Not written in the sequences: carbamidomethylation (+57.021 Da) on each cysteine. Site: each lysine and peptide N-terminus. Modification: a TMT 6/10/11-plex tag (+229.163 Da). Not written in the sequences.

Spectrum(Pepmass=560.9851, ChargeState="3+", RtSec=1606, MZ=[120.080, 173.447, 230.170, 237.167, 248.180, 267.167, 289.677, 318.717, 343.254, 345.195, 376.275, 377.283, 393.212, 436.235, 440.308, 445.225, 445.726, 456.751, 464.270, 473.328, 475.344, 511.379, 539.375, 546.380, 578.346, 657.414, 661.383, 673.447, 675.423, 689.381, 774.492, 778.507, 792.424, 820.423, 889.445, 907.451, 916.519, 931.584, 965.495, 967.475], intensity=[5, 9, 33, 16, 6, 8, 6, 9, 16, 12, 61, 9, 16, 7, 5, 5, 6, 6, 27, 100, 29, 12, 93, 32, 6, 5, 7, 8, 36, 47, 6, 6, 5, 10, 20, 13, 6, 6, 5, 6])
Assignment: FSPQMSVEAVK [very strong]
Modifications: only the fixed ones
Elemental formula: C70[13C]8H127N15[15N]2O21S
Calculated mass: 1679.9322 Da
Precursor mass error: +0.7 ppm
Explained intensity: 47%
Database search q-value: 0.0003
Precursor neutral mass: 1679.933 Da
Order not shown by the fragments: F1-S2, P3-Q4
Fragment assignments: 376.275 is y1 | 689.381 is b4 | 675.423 is y4 | 230.170 is tag ion | 546.380 is y3 | 475.344 is y2 | 464.270 is b2 | 889.445 is b6-H2O | 907.451 is b6 | 820.423 is b5 | 661.383 is a4 | 774.492 is y5 | 792.424 is a5 | 657.414 is y4-H2O | 120.080 is immonium F

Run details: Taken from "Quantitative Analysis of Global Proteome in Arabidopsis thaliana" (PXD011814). The sample is from Arabidopsis thaliana. Sample conditions: material: seedling. The digesting enzyme was trypsin. The instrument in this experiment was Q Exactive; ions were fragmented by HCD.